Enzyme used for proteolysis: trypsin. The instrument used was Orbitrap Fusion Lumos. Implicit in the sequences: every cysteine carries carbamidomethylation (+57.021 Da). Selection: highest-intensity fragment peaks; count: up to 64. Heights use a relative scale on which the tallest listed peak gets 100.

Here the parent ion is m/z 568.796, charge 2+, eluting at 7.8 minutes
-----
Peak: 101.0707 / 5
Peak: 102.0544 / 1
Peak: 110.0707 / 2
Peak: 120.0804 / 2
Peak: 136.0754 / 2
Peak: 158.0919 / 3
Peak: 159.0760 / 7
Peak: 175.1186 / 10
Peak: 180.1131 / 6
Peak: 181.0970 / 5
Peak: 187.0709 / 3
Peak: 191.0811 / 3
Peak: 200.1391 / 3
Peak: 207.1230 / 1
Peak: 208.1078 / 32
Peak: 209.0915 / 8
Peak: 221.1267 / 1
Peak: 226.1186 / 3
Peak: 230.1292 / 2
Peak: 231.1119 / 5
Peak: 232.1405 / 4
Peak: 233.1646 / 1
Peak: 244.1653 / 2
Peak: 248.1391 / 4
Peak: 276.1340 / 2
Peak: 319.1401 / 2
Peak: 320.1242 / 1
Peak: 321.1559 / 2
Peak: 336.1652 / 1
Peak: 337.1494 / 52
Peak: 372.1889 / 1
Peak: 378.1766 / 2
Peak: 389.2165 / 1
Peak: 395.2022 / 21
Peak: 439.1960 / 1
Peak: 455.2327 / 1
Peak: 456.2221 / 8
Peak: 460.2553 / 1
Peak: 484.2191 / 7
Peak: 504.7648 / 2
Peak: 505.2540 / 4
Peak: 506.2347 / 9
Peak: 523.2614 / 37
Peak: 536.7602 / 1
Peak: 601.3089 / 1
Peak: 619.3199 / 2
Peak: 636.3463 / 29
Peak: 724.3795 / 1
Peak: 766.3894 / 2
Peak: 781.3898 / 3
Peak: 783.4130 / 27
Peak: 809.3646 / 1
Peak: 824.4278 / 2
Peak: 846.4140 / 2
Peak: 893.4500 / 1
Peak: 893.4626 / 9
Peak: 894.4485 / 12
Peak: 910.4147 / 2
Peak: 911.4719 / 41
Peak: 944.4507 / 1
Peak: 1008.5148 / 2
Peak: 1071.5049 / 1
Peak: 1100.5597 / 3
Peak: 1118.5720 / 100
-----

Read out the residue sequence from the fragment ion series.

For the precursor at m/z 568.796 in charge state 2+, the neutral mass is 1135.577 Da.

y series (read from the C-terminus; start 19.018, water plus a proton):
y1 175.1186: +156.1008 = R
y3 395.2022: +220.0836 = a gap consistent with G + Y
y4 523.2614: +128.0592 = Q
y5 636.3463: +113.0849 = L/I
y6 783.4130: +147.0667 = F
y7 911.4719: +128.0589 = Q
y8 1008.5148: +97.0429 = P
Whole peptide (MH+) minus the last y ion: 128.07 = Q

Together the steps give QPQFLQ[220.0836 Da]R, with each open stretch written as its mass. L is written for L/I.

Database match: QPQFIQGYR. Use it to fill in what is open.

Gap 220.0836 -> GY (220.085)
Peptide mass: 1135.577 Da (calculated).

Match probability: 0.99
Peaks accounted for: 101.0707 [a1]; 120.0804 [immonium F]; 136.0754 [immonium Y]; 158.0919 [y1-NH3]; 175.1186 [y1]; 208.1078 [b2-H2O]; 209.0915 [b2-NH3]; 226.1186 [b2]; 248.1391 [internal QF-CO]; 276.1340 [internal QF]; 321.1559 [y2-NH3]; 336.1652 [b3-H2O]; 337.1494 [b3-NH3]; 378.1766 [y3-NH3]; 389.2165 [internal QFI]; 395.2022 [y3]; 484.2191 [b4-NH3]; 504.7648 [y8²⁺]; 505.2540 [y4-H2O]; 506.2347 [y4-NH3]; 523.2614 [y4]; 619.3199 [y5-NH3]; 636.3463 [y5]; 724.3795 [b6-H2O]; 766.3894 [y6-NH3]; 781.3898 [b7-H2O]; 783.4130 [y6]; 894.4485 [y7-NH3]; 911.4719 [y7]; 944.4507 [b8-H2O]; 1008.5148 [y8]